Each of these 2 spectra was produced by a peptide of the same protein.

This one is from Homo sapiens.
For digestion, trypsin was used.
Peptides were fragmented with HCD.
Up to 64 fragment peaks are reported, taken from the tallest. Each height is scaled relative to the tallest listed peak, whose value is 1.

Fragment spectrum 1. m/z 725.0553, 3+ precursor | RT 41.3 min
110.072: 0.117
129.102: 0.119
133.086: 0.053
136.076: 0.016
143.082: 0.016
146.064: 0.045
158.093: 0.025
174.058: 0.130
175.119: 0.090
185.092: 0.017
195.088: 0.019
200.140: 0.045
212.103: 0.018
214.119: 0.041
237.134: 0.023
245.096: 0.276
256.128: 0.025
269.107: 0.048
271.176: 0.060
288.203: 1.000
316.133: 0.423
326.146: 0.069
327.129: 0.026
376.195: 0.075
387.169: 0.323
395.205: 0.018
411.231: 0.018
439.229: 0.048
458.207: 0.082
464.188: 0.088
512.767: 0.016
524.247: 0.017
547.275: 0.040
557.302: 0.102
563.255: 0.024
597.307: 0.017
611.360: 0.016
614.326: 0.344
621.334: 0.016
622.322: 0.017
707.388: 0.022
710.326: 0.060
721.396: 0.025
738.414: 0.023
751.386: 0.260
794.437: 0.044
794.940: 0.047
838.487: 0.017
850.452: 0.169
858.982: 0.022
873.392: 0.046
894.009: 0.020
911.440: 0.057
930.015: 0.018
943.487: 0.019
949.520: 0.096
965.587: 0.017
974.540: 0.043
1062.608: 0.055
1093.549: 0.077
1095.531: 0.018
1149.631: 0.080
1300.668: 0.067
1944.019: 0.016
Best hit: [Acetyl]-MAAAAKPNNLSLVVHGPGDLR
Probability correct: 99%
Competing matches: none in contention
Peak assignments:
175.119: y1+
288.203: y2+
557.302: y5+
614.326: y6+
751.386: y7+
376.195: y7++
850.452: y8+
949.520: y9+
1062.608: y10+
1149.631: y11+
794.437: y15++
174.058: b1+
245.096: b2+
316.133: b3+
387.169: b4+
458.207: b5+
911.440: b9+
512.767: b10++
943.487: b19++
158.093: y1-NH3+
271.176: y2-NH3+
1093.549: b11-H2O+
547.275: b11-H2O++
146.064: a1+
143.082: internal AA
195.088: internal HG
200.140: internal AK
212.103: internal PN
214.119: internal AAA
237.134: internal VH
326.146: internal PNN
327.129: internal GPGD
439.229: internal PNNL
110.072: imm(H)
794.940: y15++ M+1

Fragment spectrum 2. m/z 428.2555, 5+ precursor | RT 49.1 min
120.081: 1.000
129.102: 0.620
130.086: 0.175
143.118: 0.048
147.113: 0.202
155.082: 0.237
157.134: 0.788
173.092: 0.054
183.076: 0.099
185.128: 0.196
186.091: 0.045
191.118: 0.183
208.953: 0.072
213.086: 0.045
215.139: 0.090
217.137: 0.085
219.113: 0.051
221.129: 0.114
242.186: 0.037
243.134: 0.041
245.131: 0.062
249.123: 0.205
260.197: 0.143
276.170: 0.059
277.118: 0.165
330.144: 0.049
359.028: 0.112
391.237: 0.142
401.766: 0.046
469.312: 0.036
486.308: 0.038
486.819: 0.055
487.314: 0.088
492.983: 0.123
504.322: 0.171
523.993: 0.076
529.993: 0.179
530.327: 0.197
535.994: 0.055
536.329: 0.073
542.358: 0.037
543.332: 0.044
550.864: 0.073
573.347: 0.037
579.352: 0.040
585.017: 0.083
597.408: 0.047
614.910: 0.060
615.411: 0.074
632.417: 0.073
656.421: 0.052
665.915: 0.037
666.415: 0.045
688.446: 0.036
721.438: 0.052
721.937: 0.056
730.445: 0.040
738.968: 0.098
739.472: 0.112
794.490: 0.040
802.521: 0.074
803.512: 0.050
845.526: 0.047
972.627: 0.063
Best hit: ALEAFETFKKGLGLKIMLK
Probability correct: 99%
Competing matches: none in contention
Peak assignments:
147.113: y1+
260.197: y2+
391.237: y3+
504.322: y4+
632.417: y5+
802.521: y7+
401.766: y7++
972.627: y9+
486.819: y9++
550.864: y10++
614.910: y11++
688.446: y12++
738.968: y13++
492.983: y13+++
535.994: y14+++
585.017: y15+++
185.128: b2+
129.102: y1-H2O+
130.086: y1-NH3+
242.186: y2-H2O+
486.308: y4-H2O+
794.490: y14-H2O++
157.134: a2+
191.118: internal AF-CO
215.139: internal LE-CO
217.137: internal IM-CO
219.113: internal AF
221.129: internal TF-CO
243.134: internal LE
245.131: internal IM
249.123: internal TF
276.170: internal FK
277.118: internal FE
120.081: imm(F)
536.329: y14+++ M+1
615.411: y11++ M+1
739.472: y13++ M+1

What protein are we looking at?
Sorbitol dehydrogenase (SORD, Q00796).

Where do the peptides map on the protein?
MAAAAKPNNLSLVVHGPGDLR (1-21), ALEAFETFKKGLGLKIMLK (331-349).

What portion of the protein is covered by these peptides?
40 of 357 residues (11%).